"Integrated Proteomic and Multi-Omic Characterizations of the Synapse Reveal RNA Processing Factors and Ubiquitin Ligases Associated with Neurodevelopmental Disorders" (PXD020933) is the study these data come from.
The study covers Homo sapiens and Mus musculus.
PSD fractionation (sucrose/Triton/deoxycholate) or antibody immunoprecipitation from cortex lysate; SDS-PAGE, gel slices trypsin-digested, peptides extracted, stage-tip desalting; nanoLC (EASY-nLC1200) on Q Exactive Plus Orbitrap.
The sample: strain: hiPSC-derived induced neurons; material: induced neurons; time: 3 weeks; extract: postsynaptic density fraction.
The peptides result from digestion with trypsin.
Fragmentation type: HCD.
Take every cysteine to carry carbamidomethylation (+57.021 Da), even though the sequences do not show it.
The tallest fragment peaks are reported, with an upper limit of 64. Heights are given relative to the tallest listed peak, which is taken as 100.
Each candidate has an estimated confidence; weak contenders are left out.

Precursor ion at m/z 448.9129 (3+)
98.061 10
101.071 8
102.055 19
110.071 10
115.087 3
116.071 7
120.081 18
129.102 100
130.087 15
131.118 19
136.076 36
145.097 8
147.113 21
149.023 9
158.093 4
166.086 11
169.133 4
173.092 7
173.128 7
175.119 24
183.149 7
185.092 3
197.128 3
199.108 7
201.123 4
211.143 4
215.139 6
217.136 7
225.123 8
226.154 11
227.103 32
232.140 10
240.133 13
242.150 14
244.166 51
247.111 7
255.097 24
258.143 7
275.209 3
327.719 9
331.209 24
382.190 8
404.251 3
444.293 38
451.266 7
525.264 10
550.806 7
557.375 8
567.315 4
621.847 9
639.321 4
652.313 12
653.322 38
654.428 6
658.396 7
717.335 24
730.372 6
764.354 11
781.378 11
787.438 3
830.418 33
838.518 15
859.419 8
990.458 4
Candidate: LKIMEYYEKK [0.90]
Molecular formula: C63H101N13O17S
Error: +0.7 ppm
Intensity explained: 26%
Cleavages seen: 7 of 9
Measured neutral mass: 1343.717 Da
Residues the ladder does not order: L1-I3
Ions assigned: y1-H2O at 129.102 | Imm-Y at 136.076 | y1 at 147.113 | Imm-E at 102.055 | y1-NH3 at 130.087 | y6 at 859.419 | y5 at 730.372 | y7 at 990.458 | b3-H2O++ at 169.133 | y4 at 567.315 | y3 at 404.251 | y2 at 275.209